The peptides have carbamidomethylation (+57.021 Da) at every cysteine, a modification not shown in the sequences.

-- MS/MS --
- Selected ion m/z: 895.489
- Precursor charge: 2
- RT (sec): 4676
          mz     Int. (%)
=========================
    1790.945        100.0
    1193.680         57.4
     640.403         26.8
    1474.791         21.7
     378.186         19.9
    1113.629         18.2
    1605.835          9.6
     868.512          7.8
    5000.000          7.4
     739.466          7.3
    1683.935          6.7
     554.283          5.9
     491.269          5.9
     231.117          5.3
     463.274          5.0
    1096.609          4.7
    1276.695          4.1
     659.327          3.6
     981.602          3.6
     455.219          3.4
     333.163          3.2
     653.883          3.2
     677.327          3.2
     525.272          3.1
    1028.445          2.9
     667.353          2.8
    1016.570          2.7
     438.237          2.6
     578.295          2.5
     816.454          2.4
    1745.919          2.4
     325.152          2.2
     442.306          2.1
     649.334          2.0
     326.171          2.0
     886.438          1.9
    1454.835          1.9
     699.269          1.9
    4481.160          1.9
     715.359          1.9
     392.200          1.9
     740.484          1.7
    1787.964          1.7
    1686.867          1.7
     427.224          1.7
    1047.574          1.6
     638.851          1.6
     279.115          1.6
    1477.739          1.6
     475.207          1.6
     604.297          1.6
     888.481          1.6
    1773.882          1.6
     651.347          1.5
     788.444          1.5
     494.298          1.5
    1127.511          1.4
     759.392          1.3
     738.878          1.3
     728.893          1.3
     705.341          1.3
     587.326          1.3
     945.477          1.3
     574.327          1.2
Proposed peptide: LAMPTYPSLEAQSLLR (prob. 90%)
Molecular formula: C80H132N20O24S
Theoretical neutral mass: 1788.9444 Da
Cleavages seen: 6 of 15
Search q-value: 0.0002
Precursor neutral mass: 1788.963 Da
Interpreted peaks: 816.454 (y7), 1016.570 (y9), 1113.629 (y10), 1276.695 (y11), 638.851 (y11++), 1474.791 (y13), 1605.835 (y14), 677.327 (b6), 1096.609 (y10-NH3), 728.893 (y13-H2O++), 659.327 (b6-H2O), 649.334 (a6)

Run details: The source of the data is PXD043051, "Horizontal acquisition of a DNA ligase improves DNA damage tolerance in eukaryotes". Sample species: Adineta vaga. enzyme=trypsin. Acquisition instrument: timsTOF Pro.